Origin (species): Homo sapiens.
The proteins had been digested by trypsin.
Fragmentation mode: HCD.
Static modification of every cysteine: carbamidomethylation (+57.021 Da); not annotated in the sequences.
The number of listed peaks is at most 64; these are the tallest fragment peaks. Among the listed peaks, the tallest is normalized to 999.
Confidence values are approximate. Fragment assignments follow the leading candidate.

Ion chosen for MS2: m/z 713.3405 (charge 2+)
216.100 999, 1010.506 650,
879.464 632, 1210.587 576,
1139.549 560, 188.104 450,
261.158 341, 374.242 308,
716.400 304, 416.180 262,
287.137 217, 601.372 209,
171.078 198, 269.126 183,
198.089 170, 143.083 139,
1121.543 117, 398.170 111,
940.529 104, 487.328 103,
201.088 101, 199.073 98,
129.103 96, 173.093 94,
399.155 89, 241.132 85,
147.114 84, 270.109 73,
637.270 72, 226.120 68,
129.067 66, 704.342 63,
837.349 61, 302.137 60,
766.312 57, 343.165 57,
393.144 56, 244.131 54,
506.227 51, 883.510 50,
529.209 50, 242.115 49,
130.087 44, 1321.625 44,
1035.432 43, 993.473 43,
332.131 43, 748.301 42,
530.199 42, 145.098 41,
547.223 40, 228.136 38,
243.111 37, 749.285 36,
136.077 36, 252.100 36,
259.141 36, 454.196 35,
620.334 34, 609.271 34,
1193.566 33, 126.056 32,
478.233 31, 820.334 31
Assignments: 147.114 = y1 +K; 261.158 = y2 +N; 374.242 = y3 +L; 487.328 = y4 +I; 601.372 = y5 +N; 716.400 = y6 +D; 879.464 = y7 +Y; 1010.506 = y8 +M; 1139.549 = y9 +E; 1210.587 = y10 +A; 216.100 = b2 +NT; 287.137 = b3 +A; 416.180 = b4 +E; 547.223 = b5 +M; 129.103 = y1-H2O; 130.087 = y1-NH3; 244.131 = y2-NH3; 993.473 = y8-NH3; 1121.543 = y9-H2O; 1193.566 = y10-NH3; 198.089 = b2-H2O; 199.073 = b2-NH3; 269.126 = b3-H2O; 270.109 = b3-NH3; 398.170 = b4-H2O; 399.155 = b4-NH3; 529.209 = b5-H2O; 530.199 = b5-NH3; 188.104 = a2; 259.141 = a3; 704.342 = p-H2O^2+; 145.098 = int. TA-CO; 173.093 = int. TA; 201.088 = int. AE; 228.136 = int. NI; 302.137 = int. TAE; 332.131 = int. AEM; 343.165 = int. DNI; 393.144 = int. YDN; 506.227 = int. YDNI; 136.077 = Y immonium
Best candidate: NTAEMYDNILNK
Chance of being right: 99%
Modifications: none; Theoretical neutral mass: 1424.6606 Da; Explained intensity: 85%; Protein match: Serine/threonine-protein kinase Sgk1 (SGK1, O00141); Residues: 301-312; Organism: Homo sapiens; Neutral mass: 1424.666 Da; Residues whose order the peaks leave open: N1-T2